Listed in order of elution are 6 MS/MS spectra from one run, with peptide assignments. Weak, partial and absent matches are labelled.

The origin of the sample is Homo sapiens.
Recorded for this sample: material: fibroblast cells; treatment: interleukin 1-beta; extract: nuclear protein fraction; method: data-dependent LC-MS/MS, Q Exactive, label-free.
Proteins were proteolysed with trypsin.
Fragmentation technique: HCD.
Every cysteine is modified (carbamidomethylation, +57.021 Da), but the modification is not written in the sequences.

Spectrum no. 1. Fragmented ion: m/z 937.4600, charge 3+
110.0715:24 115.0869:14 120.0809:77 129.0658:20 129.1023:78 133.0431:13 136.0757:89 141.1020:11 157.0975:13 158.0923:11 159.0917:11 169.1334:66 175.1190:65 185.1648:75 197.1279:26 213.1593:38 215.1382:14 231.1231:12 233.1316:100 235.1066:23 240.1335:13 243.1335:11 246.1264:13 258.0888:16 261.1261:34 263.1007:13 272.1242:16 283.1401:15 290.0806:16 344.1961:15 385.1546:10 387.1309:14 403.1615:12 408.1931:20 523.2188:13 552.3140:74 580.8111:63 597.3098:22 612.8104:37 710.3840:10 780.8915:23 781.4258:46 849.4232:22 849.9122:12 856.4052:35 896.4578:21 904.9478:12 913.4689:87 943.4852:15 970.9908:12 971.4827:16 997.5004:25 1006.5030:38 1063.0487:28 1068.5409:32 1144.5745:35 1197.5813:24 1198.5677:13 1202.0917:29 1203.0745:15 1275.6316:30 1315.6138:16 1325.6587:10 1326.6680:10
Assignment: M(+15.99)LFDYLADKHGFRQEYLDTLYR, probability 99%
Monoisotopic mass: 2809.3534 Da; Neutral mass: 2809.358 Da
Annotated peaks:
110.0715 24 imm. H
115.0869 14 unknown
120.0809 77 imm. F
129.0658 20 unknown
129.1023 78 unknown
133.0431 13 unknown
136.0757 89 imm. Y
141.1020 11 unknown
157.0975 13 unknown
158.0923 11 y_1-NH3
159.0917 11 unknown
169.1334 66 unknown
175.1190 65 y_1
185.1648 75 unknown
197.1279 26 b_2-CH4SO
213.1593 38 unknown
215.1382 14 int. TL
231.1231 12 unknown
233.1316 100 a_2
235.1066 23 int. FD-CO
240.1335 13 unknown
243.1335 11 unknown
246.1264 13 unknown
258.0888 16 unknown
261.1261 34 b_2
263.1007 13 int. FD
272.1242 16 unknown
283.1401 15 unknown
290.0806 16 unknown
344.1961 15 b_3-CH4SO
385.1546 10 unknown
387.1309 14 unknown
403.1615 12 unknown
408.1931 20 b_3
523.2188 13 b_4
552.3140 74 y_4
580.8111 63 unknown
597.3098 22 unknown
612.8104 37 unknown
710.3840 10 unknown
780.8915 23 y_12^2+
781.4258 46 unknown
849.4232 22 y_13^2+
849.9122 12 unknown
856.4052 35 unknown
896.4578 21 unknown
904.9478 12 y_14-NH3^2+
913.4689 87 y_14^2+
943.4852 15 y_7
970.9908 12 y_15^2+
971.4827 16 unknown
997.5004 25 y_16-H2O^2+
1006.5030 38 y_16^2+
1063.0487 28 y_17^2+
1068.5409 32 unknown
1144.5745 35 y_18^2+
1197.5813 24 unknown
1198.5677 13 unknown
1202.0917 29 y_19^2+
1203.0745 15 unknown
1275.6316 30 y_20^2+
1315.6138 16 unknown
1325.6587 10 unknown
1326.6680 10 unknown

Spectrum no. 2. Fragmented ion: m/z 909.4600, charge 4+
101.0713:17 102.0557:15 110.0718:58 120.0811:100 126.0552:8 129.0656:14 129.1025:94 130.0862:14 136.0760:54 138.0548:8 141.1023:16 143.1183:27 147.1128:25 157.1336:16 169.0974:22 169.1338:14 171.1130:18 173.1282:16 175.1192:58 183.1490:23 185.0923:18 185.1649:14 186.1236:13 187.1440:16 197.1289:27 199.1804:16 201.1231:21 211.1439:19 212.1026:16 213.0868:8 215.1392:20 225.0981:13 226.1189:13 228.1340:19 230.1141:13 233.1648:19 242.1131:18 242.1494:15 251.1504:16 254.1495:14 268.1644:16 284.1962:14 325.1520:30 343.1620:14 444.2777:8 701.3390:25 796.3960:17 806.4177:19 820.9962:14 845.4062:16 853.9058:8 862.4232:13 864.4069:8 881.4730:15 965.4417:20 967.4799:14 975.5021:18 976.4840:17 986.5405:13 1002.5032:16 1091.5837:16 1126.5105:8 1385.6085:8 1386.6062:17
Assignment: KMALIQM(+15.99)GSVEEAVQALIDLHNHDLGENHHLR, probability 45%; or KM(+15.99)ALIQMGSVEEAVQALIDLHNHDLGENHHLR, probability 15%
Neutral mass: 3633.811 Da
Annotated peaks under the best match:
101.0713 17 imm. Q
102.0557 15 imm. E
110.0718 58 imm. H
120.0811 100 unknown
126.0552 8 unknown
129.0656 14 unknown
129.1025 94 unknown
130.0862 14 unknown
136.0760 54 unknown
138.0548 8 unknown
141.1023 16 unknown
143.1183 27 unknown
147.1128 25 unknown
157.1336 16 unknown
169.0974 22 unknown
169.1338 14 unknown
171.1130 18 unknown
173.1282 16 unknown
175.1192 58 y_1
183.1490 23 unknown
185.0923 18 unknown
185.1649 14 unknown
186.1236 13 unknown
187.1440 16 unknown
197.1289 27 unknown
199.1804 16 unknown
201.1231 21 unknown
211.1439 19 unknown
212.1026 16 unknown
213.0868 8 unknown
215.1392 20 unknown
225.0981 13 unknown
226.1189 13 unknown
228.1340 19 unknown
230.1141 13 unknown
233.1648 19 unknown
242.1131 18 unknown
242.1494 15 unknown
251.1504 16 unknown
254.1495 14 unknown
268.1644 16 unknown
284.1962 14 unknown
325.1520 30 unknown
343.1620 14 unknown
444.2777 8 unknown
701.3390 25 unknown
796.3960 17 y_13^2+
806.4177 19 unknown
820.9962 14 unknown
845.4062 16 y_7-NH3
853.9058 8 y_14^2+
862.4232 13 y_7
864.4069 8 unknown
881.4730 15 unknown
965.4417 20 unknown
967.4799 14 unknown
975.5021 18 y_8
976.4840 17 b_9
986.5405 13 unknown
1002.5032 16 y_17^2+
1091.5837 16 unknown
1126.5105 8 unknown
1385.6085 8 unknown
1386.6062 17 unknown

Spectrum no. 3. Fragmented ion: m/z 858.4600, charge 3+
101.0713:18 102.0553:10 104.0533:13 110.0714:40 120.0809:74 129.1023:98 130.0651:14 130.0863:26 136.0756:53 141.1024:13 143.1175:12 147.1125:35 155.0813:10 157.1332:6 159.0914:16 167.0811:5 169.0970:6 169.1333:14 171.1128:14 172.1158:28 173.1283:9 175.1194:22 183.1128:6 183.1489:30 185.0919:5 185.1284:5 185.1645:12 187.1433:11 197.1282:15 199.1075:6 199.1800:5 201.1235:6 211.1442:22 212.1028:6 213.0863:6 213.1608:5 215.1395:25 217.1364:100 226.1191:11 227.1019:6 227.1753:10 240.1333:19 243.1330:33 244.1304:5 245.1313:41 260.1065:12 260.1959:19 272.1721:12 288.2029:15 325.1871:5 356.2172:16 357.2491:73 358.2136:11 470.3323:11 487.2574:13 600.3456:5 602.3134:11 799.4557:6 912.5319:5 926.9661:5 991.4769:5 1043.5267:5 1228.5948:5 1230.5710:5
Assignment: MILEIMQKEADETKLAEEIPLK picked at isotope +1, probability 90%
Monoisotopic mass: 2571.3540 Da; Neutral mass: 2572.358 Da (M+1 peak)
Annotated peaks:
101.0713 18 imm. Q
102.0553 10 imm. E
104.0533 13 imm. M
110.0714 40 unknown
120.0809 74 unknown
129.1023 98 y_1-H2O
130.0651 14 unknown
130.0863 26 y_1-NH3
136.0756 53 unknown
141.1024 13 unknown
143.1175 12 unknown
147.1125 35 y_1
155.0813 10 unknown
157.1332 6 unknown
159.0914 16 unknown
167.0811 5 unknown
169.0970 6 unknown
169.1333 14 unknown
171.1128 14 unknown
172.1158 28 unknown
173.1283 9 unknown
175.1194 22 unknown
183.1128 6 unknown
183.1489 30 unknown
185.0919 5 unknown
185.1284 5 unknown
185.1645 12 unknown
187.1433 11 unknown
197.1282 15 unknown
199.1075 6 unknown
199.1800 5 unknown
201.1235 6 unknown
211.1442 22 unknown
212.1028 6 unknown
213.0863 6 unknown
213.1608 5 unknown
215.1395 25 unknown
217.1364 100 a_2
226.1191 11 unknown
227.1019 6 unknown
227.1753 10 unknown
240.1333 19 unknown
243.1330 33 unknown
244.1304 5 unknown
245.1313 41 b_2
260.1065 12 unknown
260.1959 19 y_2
272.1721 12 unknown
288.2029 15 unknown
325.1871 5 unknown
356.2172 16 int. ILE
357.2491 73 y_3
358.2136 11 b_3
470.3323 11 y_4
487.2574 13 b_4
600.3456 5 b_5
602.3134 11 unknown
799.4557 6 y_7
912.5319 5 y_8
926.9661 5 unknown
991.4769 5 unknown
1043.5267 5 unknown
1228.5948 5 unknown
1230.5710 5 unknown

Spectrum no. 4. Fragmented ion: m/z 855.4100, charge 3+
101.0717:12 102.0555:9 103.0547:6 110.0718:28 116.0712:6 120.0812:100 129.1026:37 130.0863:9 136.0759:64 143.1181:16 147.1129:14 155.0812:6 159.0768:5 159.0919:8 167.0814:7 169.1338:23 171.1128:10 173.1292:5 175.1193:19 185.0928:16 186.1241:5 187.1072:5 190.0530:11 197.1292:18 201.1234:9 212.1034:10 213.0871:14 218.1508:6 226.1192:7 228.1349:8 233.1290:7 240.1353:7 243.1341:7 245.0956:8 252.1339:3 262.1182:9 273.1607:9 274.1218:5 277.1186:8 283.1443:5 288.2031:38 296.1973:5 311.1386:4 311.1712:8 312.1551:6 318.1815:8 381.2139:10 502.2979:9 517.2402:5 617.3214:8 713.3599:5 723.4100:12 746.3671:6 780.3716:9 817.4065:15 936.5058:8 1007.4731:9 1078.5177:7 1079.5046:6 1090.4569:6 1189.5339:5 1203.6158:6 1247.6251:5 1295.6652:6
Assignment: DPYSNYGHGVVQ(+0.98)YFNVASAIYAK, probability 45%; or DPYSNYGHGVVQYFN(+0.98)VASAIYAK, probability 30%; or DPYSNYGHGVVQYFNVASAIYAK picked at isotope +1, probability 15%
Neutral mass: 2563.208 Da
Annotated peaks under the best match:
101.0717 12 unknown
102.0555 9 unknown
103.0547 6 unknown
110.0718 28 imm. H
116.0712 6 unknown
120.0812 100 imm. F
129.1026 37 y_1-H2O
130.0863 9 y_1-NH3
136.0759 64 imm. Y
143.1181 16 unknown
147.1129 14 y_1
155.0812 6 unknown
159.0768 5 unknown
159.0919 8 unknown
167.0814 7 unknown
169.1338 23 unknown
171.1128 10 unknown
173.1292 5 unknown
175.1193 19 unknown
185.0928 16 a_2
186.1241 5 unknown
187.1072 5 unknown
190.0530 11 unknown
197.1292 18 unknown
201.1234 9 y_2-NH3
212.1034 10 unknown
213.0871 14 b_2
218.1508 6 y_2
226.1192 7 unknown
228.1349 8 unknown
233.1290 7 unknown
240.1353 7 unknown
243.1341 7 unknown
245.0956 8 unknown
252.1339 3 unknown
262.1182 9 unknown
273.1607 9 unknown
274.1218 5 unknown
277.1186 8 unknown
283.1443 5 unknown
288.2031 38 unknown
296.1973 5 unknown
311.1386 4 unknown
311.1712 8 unknown
312.1551 6 unknown
318.1815 8 unknown
381.2139 10 y_3
502.2979 9 unknown
517.2402 5 unknown
617.3214 8 unknown
713.3599 5 unknown
723.4100 12 y_7
746.3671 6 unknown
780.3716 9 unknown
817.4065 15 unknown
936.5058 8 y_9
1007.4731 9 unknown
1078.5177 7 unknown
1079.5046 6 unknown
1090.4569 6 b_10
1189.5339 5 b_11
1203.6158 6 unknown
1247.6251 5 unknown
1295.6652 6 unknown

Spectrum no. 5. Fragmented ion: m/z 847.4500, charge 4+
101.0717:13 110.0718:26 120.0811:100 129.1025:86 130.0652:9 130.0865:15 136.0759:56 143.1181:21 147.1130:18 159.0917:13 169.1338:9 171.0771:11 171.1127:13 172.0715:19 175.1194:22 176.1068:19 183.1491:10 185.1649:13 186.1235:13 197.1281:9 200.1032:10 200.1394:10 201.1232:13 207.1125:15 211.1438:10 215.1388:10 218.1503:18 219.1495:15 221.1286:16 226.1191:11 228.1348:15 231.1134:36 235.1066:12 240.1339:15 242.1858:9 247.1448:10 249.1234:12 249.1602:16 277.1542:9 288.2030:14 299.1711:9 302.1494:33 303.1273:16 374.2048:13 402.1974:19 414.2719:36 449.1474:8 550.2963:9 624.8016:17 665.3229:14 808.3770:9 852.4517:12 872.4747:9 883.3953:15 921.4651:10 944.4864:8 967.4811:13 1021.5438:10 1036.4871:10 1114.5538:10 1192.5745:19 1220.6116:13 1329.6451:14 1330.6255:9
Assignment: FTAVAQTDLKEPLKVLGITDMFDSSKANFAK picked at isotope +1, probability 90%
Monoisotopic mass: 3384.7639 Da; Neutral mass: 3385.771 Da (M+1 peak)
Annotated peaks:
101.0717 13 imm. Q
110.0718 26 unknown
120.0811 100 imm. F
129.1025 86 y_1-H2O
130.0652 9 unknown
130.0865 15 y_1-NH3
136.0759 56 unknown
143.1181 21 unknown
147.1130 18 y_1
159.0917 13 unknown
169.1338 9 unknown
171.0771 11 unknown
171.1127 13 unknown
172.0715 19 unknown
175.1194 22 unknown
176.1068 19 unknown
183.1491 10 unknown
185.1649 13 unknown
186.1235 13 unknown
197.1281 9 unknown
200.1032 10 unknown
200.1394 10 y_2-H2O
201.1232 13 y_2-NH3
207.1125 15 unknown
211.1438 10 unknown
215.1388 10 unknown
218.1503 18 y_2
219.1495 15 unknown
221.1286 16 a_2
226.1191 11 unknown
228.1348 15 unknown
231.1134 36 b_2-H2O
235.1066 12 unknown
240.1339 15 y_4^2+
242.1858 9 unknown
247.1448 10 unknown
249.1234 12 b_2
249.1602 16 unknown
277.1542 9 unknown
288.2030 14 unknown
299.1711 9 int. VAQ
302.1494 33 b_3-H2O
303.1273 16 unknown
374.2048 13 y_7-H2O^2+
402.1974 19 unknown
414.2719 36 unknown
449.1474 8 unknown
550.2963 9 y_5
624.8016 17 unknown
665.3229 14 unknown
808.3770 9 unknown
852.4517 12 y_8
872.4747 9 unknown
883.3953 15 unknown
921.4651 10 unknown
944.4864 8 unknown
967.4811 13 y_9
1021.5438 10 unknown
1036.4871 10 unknown
1114.5538 10 y_10
1192.5745 19 unknown
1220.6116 13 unknown
1329.6451 14 unknown
1330.6255 9 unknown

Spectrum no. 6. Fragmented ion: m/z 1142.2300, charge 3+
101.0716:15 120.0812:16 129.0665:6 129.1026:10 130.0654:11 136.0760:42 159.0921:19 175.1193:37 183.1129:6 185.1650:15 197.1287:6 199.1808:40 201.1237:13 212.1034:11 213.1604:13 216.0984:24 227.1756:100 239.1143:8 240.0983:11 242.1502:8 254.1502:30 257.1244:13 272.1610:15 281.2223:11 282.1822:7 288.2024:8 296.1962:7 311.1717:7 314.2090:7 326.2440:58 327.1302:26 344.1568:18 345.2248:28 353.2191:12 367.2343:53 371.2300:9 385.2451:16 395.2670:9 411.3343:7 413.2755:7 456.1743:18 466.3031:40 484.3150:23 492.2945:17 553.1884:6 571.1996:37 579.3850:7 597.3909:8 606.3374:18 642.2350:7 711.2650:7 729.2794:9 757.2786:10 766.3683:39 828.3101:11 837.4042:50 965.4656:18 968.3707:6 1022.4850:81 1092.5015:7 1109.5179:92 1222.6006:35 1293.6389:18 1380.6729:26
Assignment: LLVISAPNDEDWAYSQQLSALSGQACNFGLR picked at isotope +1, probability 90%
Monoisotopic mass: 3422.6565 Da; Neutral mass: 3423.668 Da (M+1 peak)
Annotated peaks:
101.0716 15 imm. Q
120.0812 16 imm. F
129.0665 6 unknown
129.1026 10 unknown
130.0654 11 unknown
136.0760 42 imm. Y
159.0921 19 imm. W
175.1193 37 y_1
183.1129 6 int. IS-H2O
185.1650 15 int. LV-CO
197.1287 6 unknown
199.1808 40 a_2
201.1237 13 int. IS
212.1034 11 int. PN
213.1604 13 int. LV
216.0984 24 int. SQ
227.1756 100 b_2
239.1143 8 unknown
240.0983 11 unknown
242.1502 8 int. QL
254.1502 30 int. ISA-H2O
257.1244 13 int. QQ
272.1610 15 int. ISA
281.2223 11 unknown
282.1822 7 unknown
288.2024 8 y_2
296.1962 7 unknown
311.1717 7 unknown
314.2090 7 unknown
326.2440 58 b_3
327.1302 26 int. PND
344.1568 18 int. SQQ
345.2248 28 y_3
353.2191 12 unknown
367.2343 53 unknown
371.2300 9 int. VISA
385.2451 16 int. LSAL
395.2670 9 unknown
411.3343 7 unknown
413.2755 7 int. LVIS
456.1743 18 int. PNDE
466.3031 40 unknown
484.3150 23 unknown
492.2945 17 y_4
553.1884 6 unknown
571.1996 37 int. PNDED
579.3850 7 b_6-H2O
597.3909 8 unknown
606.3374 18 y_5
642.2350 7 unknown
711.2650 7 unknown
729.2794 9 unknown
757.2786 10 int. PNDEDW
766.3683 39 y_6
828.3101 11 unknown
837.4042 50 y_7
965.4656 18 y_8
968.3707 6 unknown
1022.4850 81 y_9
1092.5015 7 unknown
1109.5179 92 y_10
1222.6006 35 y_11
1293.6389 18 y_12
1380.6729 26 y_13